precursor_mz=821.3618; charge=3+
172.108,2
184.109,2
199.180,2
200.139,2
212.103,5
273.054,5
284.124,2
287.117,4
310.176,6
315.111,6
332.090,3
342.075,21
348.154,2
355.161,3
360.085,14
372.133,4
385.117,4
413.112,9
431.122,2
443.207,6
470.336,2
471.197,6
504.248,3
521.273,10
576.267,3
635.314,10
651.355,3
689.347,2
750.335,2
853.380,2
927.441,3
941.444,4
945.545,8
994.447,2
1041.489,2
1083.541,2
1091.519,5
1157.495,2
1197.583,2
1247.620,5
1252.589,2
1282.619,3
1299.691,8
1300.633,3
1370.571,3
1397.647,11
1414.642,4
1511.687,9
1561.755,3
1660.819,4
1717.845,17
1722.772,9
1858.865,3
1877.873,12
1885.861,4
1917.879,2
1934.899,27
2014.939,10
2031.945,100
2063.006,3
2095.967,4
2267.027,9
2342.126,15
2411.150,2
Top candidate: C[Pyro-carbamidomethyl]ESAPGC[Carbamidomethyl]GVWQRPMIDNPNYK
Posterior probability: 75%
Fragment annotation: 184.109 is internal NP-CO | 212.103 is internal NP | 273.054 is b2 | 310.176 is y2 | 315.111 is internal PGC[Carbamidomethyl] | 332.090 is a3 | 342.075 is b3-H2O | 360.085 is b3 | 372.133 is internal PGC[Carbamidomethyl]G | 413.112 is b4-H2O | 431.122 is b4 | 504.248 is y4-NH3 | 521.273 is y4 | 635.314 is y5 | 750.335 is y6 | 1091.519 is y9 | 1247.620 is y10 | 1561.755 is y12 | 1660.819 is y13 | 1717.845 is y14 | 1877.873 is y15 | 1917.879 is y16-NH3 | 1934.899 is y16 | 2014.939 is y17-NH3 | 2031.945 is y17

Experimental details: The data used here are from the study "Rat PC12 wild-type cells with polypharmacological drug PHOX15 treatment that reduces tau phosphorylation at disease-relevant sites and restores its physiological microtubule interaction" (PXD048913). Origin (species): Rattus norvegicus. The digest was prepared with trypsin. The mass spectrometer was Q Exactive.